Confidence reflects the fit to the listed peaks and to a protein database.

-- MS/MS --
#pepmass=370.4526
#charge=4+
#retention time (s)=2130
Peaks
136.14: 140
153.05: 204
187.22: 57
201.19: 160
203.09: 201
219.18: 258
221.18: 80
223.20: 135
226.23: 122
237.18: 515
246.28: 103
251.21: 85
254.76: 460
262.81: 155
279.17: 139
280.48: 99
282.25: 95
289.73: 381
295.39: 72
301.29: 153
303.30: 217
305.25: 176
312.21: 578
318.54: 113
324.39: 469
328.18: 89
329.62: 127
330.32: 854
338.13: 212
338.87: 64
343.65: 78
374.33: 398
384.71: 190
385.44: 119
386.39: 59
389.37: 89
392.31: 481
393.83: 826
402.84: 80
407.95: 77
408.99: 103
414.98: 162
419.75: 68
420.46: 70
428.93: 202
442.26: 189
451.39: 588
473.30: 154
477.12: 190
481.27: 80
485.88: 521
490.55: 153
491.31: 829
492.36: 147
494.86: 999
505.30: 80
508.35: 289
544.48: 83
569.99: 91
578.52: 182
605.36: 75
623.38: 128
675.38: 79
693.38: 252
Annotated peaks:
y1: 451.39
y1(2+): 226.23
y2: 508.35
y2(2+): 254.76
y3: 623.38
y3(2+): 312.21
y4(2+): 393.83
y6(2+): 494.86
y7(2+): 544.48
b1: 392.31
b2: 491.31
b4: 693.38
b5(2+): 428.93
y3-H2O: 605.36
b2-H2O: 473.30
b4-H2O: 675.38
b5-H2O(2+): 419.75
imm. Y: 136.14
b2 isotope: 492.36
Best candidate: (itraq8)-SVSDYDGK(itraq8) (0.99)
Monoisotopic mass: 1477.7874 Da; Error: -4.1 ppm; Bonds covered: 6 of 7; From protein: Protein disulfide-isomerase (P4hb, P04785); Observed mass: 1477.781 Da

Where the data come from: The sample analysed here came from Rattus rattus. Conditions of this sample: material: INS-1E insulinoma cells; strain: INS-1E. The digest was prepared with trypsin. Run on LTQ Orbitrap Velos, fragmented with CID. The fragment scans are low resolution (about ±0.5 m/z).